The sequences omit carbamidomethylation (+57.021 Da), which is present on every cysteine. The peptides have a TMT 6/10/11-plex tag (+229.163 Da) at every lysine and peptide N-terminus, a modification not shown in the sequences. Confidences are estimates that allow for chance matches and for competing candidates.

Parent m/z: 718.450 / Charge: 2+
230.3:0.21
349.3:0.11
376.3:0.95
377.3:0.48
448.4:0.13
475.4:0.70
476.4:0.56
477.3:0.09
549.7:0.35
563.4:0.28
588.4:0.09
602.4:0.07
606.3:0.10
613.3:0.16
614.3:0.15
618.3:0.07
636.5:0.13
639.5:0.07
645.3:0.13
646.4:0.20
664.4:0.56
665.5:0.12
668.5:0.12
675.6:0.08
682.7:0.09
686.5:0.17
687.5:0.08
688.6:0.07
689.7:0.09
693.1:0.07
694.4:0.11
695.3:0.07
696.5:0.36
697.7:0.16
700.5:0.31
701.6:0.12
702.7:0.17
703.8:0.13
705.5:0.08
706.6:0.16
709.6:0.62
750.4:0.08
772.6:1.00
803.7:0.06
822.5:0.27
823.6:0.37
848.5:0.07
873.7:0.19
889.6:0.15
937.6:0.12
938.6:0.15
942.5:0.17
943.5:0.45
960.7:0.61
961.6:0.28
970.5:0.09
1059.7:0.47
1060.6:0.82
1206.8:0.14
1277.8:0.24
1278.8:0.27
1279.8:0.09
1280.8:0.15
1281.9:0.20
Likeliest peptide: FVSTPSLVK - 99%
PTMs: only the fixed ones; Elemental formula: C62[13C]8H116N12[15N]2O17; Theoretical neutral mass: 1434.8852 Da; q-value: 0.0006; Source protein: ATP synthase F(0) complex subunit C2, mitochondrial (ATP5MC2, Q06055); Organism: Homo sapiens; Neutral mass: 1434.885 Da; Residues whose order the peaks leave open: none
Fragment annotation:
a1	349.3
y1	376.3
a2	448.4
y2	475.4
b3	563.4
y3	588.4
b4-H2O	646.4
b4	664.4
b4 isotope	665.5
y4	675.6
precursor-H2O 2+	709.6
y5	772.6
b6	848.5
y6	873.7
b7-H2O or y7-NH3	943.5
y7	960.7
y8	1059.7
b8	1060.6

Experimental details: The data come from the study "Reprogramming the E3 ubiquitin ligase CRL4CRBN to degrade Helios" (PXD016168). organism=Homo sapiens. Proteolysis: trypsin. For these measurements the instrument was Orbitrap Fusion Lumos and fragmentation was done by CID. Fragments were measured at unit resolution, so match them within 0.5 m/z.